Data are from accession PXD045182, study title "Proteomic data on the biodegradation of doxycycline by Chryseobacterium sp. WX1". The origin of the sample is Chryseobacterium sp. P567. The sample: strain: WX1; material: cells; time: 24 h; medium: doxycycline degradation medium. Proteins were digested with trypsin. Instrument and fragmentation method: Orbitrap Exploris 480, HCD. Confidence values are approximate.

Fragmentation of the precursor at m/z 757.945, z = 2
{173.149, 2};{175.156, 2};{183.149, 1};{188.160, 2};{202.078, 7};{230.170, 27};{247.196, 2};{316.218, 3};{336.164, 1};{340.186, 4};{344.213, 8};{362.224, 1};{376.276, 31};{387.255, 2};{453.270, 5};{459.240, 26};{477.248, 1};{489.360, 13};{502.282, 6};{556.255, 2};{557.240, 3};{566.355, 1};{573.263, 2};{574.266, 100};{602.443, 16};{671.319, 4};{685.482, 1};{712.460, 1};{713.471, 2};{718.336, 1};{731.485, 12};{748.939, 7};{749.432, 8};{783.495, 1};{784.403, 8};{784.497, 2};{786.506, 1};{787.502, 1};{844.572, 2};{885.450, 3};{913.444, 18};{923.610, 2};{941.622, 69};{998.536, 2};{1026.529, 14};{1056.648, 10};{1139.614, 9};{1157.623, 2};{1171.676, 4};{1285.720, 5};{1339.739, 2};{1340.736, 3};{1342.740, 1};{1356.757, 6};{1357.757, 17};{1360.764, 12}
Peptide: [TMT6plex]-NDDPIELIK[TMT6plex]
Confidence: very strong, 99%
Monoisotopic mass: 1513.8758 Da; Share of listed intensity explained: 83%; Bonds covered: 8 of 8; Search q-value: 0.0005
Fragment ions:
m/z 376.28: y(1)
m/z 489.36: y(2)
m/z 602.44: y(3)
m/z 731.49: y(4)
m/z 844.57: y(5)
m/z 941.62: y(6)
m/z 1056.65: y(7)
m/z 1171.68: y(8)
m/z 344.21: b(1)
m/z 459.24: b(2)
m/z 574.27: b(3)
m/z 671.32: b(4)
m/z 784.40: b(5)
m/z 913.44: b(6)
m/z 1026.53: b(7)
m/z 1139.61: b(8)
m/z 713.47: y(4)-H2O
m/z 923.61: y(6)-H2O
m/z 556.26: b(3)-H2O
m/z 557.24: b(3)-NH3
m/z 316.22: a(1)
m/z 885.45: a(6)
m/z 998.54: a(7)
m/z 748.94: prec-H2O++
m/z 749.43: prec-NH3++
m/z 340.19: int. PIE
m/z 453.27: int. PIEL
m/z 566.36: int. PIELI
m/z 230.17: cleaved tag